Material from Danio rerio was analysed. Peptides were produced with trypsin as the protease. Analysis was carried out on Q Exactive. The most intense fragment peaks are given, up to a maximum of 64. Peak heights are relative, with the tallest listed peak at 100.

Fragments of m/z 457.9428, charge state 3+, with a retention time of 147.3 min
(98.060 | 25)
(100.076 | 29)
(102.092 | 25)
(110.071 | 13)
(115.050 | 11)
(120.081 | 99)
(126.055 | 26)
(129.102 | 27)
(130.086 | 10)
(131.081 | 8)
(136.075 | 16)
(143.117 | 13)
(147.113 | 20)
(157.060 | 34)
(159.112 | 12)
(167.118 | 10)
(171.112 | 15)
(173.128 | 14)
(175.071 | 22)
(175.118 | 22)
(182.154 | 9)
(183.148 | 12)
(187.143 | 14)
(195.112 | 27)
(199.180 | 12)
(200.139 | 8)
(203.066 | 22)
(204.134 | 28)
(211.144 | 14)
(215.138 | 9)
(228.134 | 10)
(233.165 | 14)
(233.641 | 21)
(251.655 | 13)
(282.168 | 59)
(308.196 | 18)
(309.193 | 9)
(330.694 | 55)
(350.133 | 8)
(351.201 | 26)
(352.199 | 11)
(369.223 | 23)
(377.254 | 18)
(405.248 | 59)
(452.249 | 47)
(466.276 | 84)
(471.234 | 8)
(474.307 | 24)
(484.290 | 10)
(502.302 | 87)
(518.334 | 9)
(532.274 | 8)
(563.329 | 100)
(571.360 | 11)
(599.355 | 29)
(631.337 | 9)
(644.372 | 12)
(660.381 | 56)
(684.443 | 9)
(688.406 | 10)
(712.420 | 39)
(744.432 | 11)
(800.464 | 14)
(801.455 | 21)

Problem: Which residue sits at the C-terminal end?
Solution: That is arginine (R).

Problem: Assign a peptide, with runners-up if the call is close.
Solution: IPPPPPLPPPPPR
Certainty: 0.99

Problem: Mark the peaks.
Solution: internal PP-CO = 167.118, y1 = 175.118, a2 = 183.148, internal PP = 195.112, b2 = 211.144, y4++ = 233.641, y5++ = 282.168, b3 = 308.196, y6++ = 330.694, y3-NH3 = 352.199, y3 = 369.223, a4 = 377.254, b4 = 405.248, y4 = 466.276, a5 = 474.307, y9++ = 484.290, b5 = 502.302, y5 = 563.329, a6 = 571.360, b6 = 599.355, y6 = 660.381